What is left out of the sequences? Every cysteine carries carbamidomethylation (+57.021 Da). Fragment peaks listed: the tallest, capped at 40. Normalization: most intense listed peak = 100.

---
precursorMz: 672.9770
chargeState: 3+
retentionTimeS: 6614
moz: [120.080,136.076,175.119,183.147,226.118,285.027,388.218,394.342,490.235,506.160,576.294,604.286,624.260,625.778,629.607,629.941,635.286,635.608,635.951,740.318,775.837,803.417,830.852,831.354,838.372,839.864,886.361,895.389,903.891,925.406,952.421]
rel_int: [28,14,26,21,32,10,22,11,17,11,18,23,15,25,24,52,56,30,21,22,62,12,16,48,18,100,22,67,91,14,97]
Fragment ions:
- y1, 175.12
- y3, 490.24
- y4, 604.29
- y6, 838.37
- y11^2, 740.32
- y12^2, 775.84
- y13^2, 839.86
- y14^2, 903.89
- y15^3, 635.29
- b8, 952.42
- y13-H2O^2, 830.85
- y13-NH3^2, 831.35
- y14-NH3^2, 895.39
- a2, 183.15
- int PQ, 226.12
- imm. F, 120.08
- imm. Y, 136.08
Top hit: LPQQANDYLNSFNWER + a sodium ion in place of a proton (+21.982 Da) (site open) (confidence 90%)
Neutral mass: 2015.909 Da

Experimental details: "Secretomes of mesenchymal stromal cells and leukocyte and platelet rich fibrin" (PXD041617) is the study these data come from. The sample comes from Homo sapiens. Experimental condition: material: L-PRF conditioned medium; extract: conditioned medium, 3 kDa ultrafiltration. Protein digestion was performed with trypsin. Instrument: LTQ Orbitrap Elite, HCD.